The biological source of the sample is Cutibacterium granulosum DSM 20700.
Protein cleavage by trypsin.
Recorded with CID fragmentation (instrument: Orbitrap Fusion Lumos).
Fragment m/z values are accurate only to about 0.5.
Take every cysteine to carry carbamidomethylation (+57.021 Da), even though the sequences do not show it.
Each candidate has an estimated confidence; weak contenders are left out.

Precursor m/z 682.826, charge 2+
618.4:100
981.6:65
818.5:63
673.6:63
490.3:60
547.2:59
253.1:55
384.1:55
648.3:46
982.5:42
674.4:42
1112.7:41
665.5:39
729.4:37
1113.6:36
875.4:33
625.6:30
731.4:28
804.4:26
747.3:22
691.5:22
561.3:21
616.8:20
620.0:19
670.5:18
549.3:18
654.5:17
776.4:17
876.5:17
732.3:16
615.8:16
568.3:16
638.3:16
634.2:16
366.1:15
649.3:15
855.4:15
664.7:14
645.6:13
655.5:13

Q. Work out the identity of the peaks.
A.
490.3	y_4
561.3	y_5 +A
618.4	y_6 +G
731.4	y_7 +I
818.5	y_8 +S
981.6	y_9 +Y
1112.7	y_10 +M
625.6	y_11(2+) +H
253.1	b_2 +DH
384.1	b_3 +M
547.2	b_4 +Y
634.2	b_5 +S
747.3	b_6 +I
804.4	b_7 +G
875.4	b_8 +A
366.1	b_3-18
776.4	a_7
673.6	precursor-18(2+)
732.3	y_7+i
876.5	b_8+i
982.5	y_9+i
1113.6	y_10+i

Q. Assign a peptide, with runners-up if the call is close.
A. DHMYSIGAPFAR (99%)